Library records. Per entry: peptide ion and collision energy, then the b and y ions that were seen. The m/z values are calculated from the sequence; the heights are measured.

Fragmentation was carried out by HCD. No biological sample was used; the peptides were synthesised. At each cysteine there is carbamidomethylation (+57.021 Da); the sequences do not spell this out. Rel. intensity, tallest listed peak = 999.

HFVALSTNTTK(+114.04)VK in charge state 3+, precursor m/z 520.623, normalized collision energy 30
1) mz 992.537 intensity 70 y8
2) mz 905.505 intensity 110 y7
3) mz 870.447 intensity 90 b8
4) mz 804.457 intensity 490 y6
5) mz 690.414 intensity 569 y5
6) mz 655.356 intensity 270 b6
7) mz 589.367 intensity 619 y4
8) mz 568.324 intensity 669 b5
9) mz 488.319 intensity 340 y3
10) mz 486.251 intensity 90 b9 2+
11) mz 455.240 intensity 999 b4
12) mz 384.203 intensity 170 b3
13) mz 328.182 intensity 60 b6 2+
14) mz 285.135 intensity 320 b2
15) mz 246.181 intensity 180 y2
16) mz 147.113 intensity 300 y1

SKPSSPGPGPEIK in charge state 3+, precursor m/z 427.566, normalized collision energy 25
1) mz 968.505 intensity 50 y10
2) mz 881.473 intensity 40 y9
3) mz 794.441 intensity 160 y8
4) mz 697.388 intensity 440 y7
5) mz 641.325 intensity 220 b7
6) mz 640.366 intensity 819 y6
7) mz 543.314 intensity 270 y5
8) mz 533.282 intensity 190 y11 2+
9) mz 487.251 intensity 360 b5
10) mz 486.292 intensity 260 y4
11) mz 400.219 intensity 50 b4
12) mz 397.724 intensity 559 y8 2+
13) mz 321.166 intensity 90 b7 2+
14) mz 320.687 intensity 999 y6 2+
15) mz 313.187 intensity 40 b3
16) mz 292.656 intensity 100 b6 2+
17) mz 260.197 intensity 230 y2
18) mz 243.650 intensity 40 y4 2+
19) mz 216.134 intensity 210 b2
20) mz 157.097 intensity 70 b3 2+
21) mz 147.113 intensity 150 y1

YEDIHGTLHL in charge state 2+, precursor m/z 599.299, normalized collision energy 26
1) mz 1066.495 intensity 70 b9
2) mz 1034.526 intensity 100 y9
3) mz 929.436 intensity 420 b8
4) mz 905.484 intensity 649 y8
5) mz 816.352 intensity 90 b7
6) mz 790.457 intensity 160 y7
7) mz 715.305 intensity 60 b6
8) mz 677.373 intensity 899 y6
9) mz 658.283 intensity 350 b5
10) mz 540.314 intensity 649 y5
11) mz 533.751 intensity 999 b9 2+
12) mz 521.224 intensity 80 b4
13) mz 517.767 intensity 250 y9 2+
14) mz 483.293 intensity 40 y4
15) mz 453.246 intensity 549 y8 2+
16) mz 408.140 intensity 699 b3
17) mz 395.732 intensity 250 y7 2+
18) mz 382.245 intensity 60 y3
19) mz 339.190 intensity 210 y6 2+
20) mz 293.113 intensity 310 b2
21) mz 269.161 intensity 410 y2
22) mz 132.102 intensity 30 y1

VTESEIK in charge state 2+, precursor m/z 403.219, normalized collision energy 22
1) mz 706.362 intensity 999 y6
2) mz 605.314 intensity 959 y5
3) mz 546.241 intensity 10 b5
4) mz 476.271 intensity 150 y4
5) mz 389.239 intensity 10 y3
6) mz 353.685 intensity 90 y6 2+
7) mz 330.166 intensity 10 b3
8) mz 260.197 intensity 120 y2
9) mz 201.123 intensity 430 b2
10) mz 147.113 intensity 40 y1

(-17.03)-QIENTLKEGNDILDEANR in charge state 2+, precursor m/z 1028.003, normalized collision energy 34
1) mz 1587.797 intensity 30 y14
2) mz 1566.765 intensity 10 b14
3) mz 1486.750 intensity 100 y13
4) mz 1373.666 intensity 350 y12
5) mz 1338.654 intensity 20 b12
6) mz 1245.571 intensity 559 y11
7) mz 1225.570 intensity 40 b11
8) mz 1116.528 intensity 579 y10
9) mz 1110.543 intensity 10 b10
10) mz 1059.506 intensity 80 y9
11) mz 996.500 intensity 20 b9
12) mz 945.464 intensity 120 y8
13) mz 939.478 intensity 110 b8
14) mz 851.424 intensity 20 y15 2+
15) mz 830.437 intensity 380 y7
16) mz 794.402 intensity 30 y14 2+
17) mz 743.878 intensity 40 y13 2+
18) mz 717.353 intensity 260 y6
19) mz 687.336 intensity 180 y12 2+
20) mz 682.341 intensity 50 b6
21) mz 604.269 intensity 290 y5
22) mz 569.257 intensity 909 b5
23) mz 489.242 intensity 999 y4
24) mz 468.209 intensity 160 b4
25) mz 360.199 intensity 380 y3
26) mz 354.166 intensity 210 b3
27) mz 289.162 intensity 100 y2
28) mz 225.123 intensity 230 b2
29) mz 175.119 intensity 270 y1

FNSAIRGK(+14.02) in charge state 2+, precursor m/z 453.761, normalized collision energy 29
1) mz 759.447 intensity 370 y7
2) mz 645.404 intensity 999 y6
3) mz 558.372 intensity 300 y5
4) mz 487.335 intensity 240 y4
5) mz 380.227 intensity 240 y7 2+
6) mz 374.251 intensity 100 y3
7) mz 349.151 intensity 60 b3
8) mz 345.190 intensity 20 b6 2+
9) mz 323.206 intensity 140 y6 2+
10) mz 262.119 intensity 340 b2

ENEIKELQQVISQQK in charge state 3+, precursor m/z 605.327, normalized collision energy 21
1) mz 1112.558 intensity 30 b9
2) mz 984.500 intensity 60 b8
3) mz 856.441 intensity 40 b7
4) mz 842.965 intensity 20 y14 2+
5) mz 830.473 intensity 290 y7
6) mz 785.944 intensity 220 y13 2+
7) mz 721.422 intensity 180 y12 2+
8) mz 702.414 intensity 390 y6
9) mz 664.880 intensity 230 y11 2+
10) mz 662.859 intensity 20 b11 2+
11) mz 606.317 intensity 190 b10 2+
12) mz 603.346 intensity 999 y5
13) mz 556.783 intensity 250 b9 2+
14) mz 492.753 intensity 70 b8 2+
15) mz 490.262 intensity 440 y4
16) mz 486.219 intensity 30 b4
17) mz 479.769 intensity 50 y8 2+
18) mz 415.740 intensity 80 y7 2+
19) mz 403.230 intensity 40 y3
20) mz 373.135 intensity 50 b3
21) mz 351.711 intensity 60 y6 2+
22) mz 302.177 intensity 80 y5 2+
23) mz 275.171 intensity 20 y2
24) mz 244.093 intensity 60 b2
25) mz 147.113 intensity 20 y1